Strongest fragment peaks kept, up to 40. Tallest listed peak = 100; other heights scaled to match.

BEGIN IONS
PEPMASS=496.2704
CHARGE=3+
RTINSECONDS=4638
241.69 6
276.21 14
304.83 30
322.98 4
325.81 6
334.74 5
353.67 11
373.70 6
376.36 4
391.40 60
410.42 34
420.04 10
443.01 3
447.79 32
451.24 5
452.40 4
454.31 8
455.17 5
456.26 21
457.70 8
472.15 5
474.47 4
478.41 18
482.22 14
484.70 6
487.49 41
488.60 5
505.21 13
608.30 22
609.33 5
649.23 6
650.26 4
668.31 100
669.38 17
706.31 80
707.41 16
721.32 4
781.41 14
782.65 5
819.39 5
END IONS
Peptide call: (tmtpro)-LSYLGS(ph)PPLR
Certainty: very high
Also possible: none
Chemical formula: C59[13C]7H109N14[15N]2O20P
Share of listed intensity explained: 70%
Backbone bonds with an ion: 5 of 9
From protein: Growth factor receptor-bound protein 7 (Grb7, Q03160)
Residues: 359-368
Observed mass: 1485.789 Da
Stretches of unproven order: L1-S2, P7-R10
Peak assignments: 241.69 [y4^2], 276.21 [y5-H3PO4^2], 304.83 [y6-H3PO4^2], 353.67 [y6^2], 391.40 [b4^2], 410.42 [y7^2], 420.04 [b5^2], 454.31 [b6-H3PO4^2], 482.22 [y4], 505.21 [b2], 608.30 [y6-H3PO4 or b9-H3PO4^2], 649.23 [y5], 668.31 [b3], 669.38 [b3 iso1], 706.31 [y6], 707.41 [y6 iso1], 721.32 [y7-H3PO4], 781.41 [b4], 819.39 [y7]

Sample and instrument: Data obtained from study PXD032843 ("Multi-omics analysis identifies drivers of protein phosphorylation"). The sample was prepared from Mus musculus. Experimental condition: strain: Collaborative Cross strains (mixed in multiplex); material: kidney; treatment: fasted 6 hours; extract: Fe-NTA phosphopeptide enrichment; multiplexed samples: male and female mice of 58 Collaborative Cross strains plus pooled reference. Peptides were generated by digestion with trypsin. Peptide fragmentation: CID. Fragment m/z values are accurate only to about 0.5.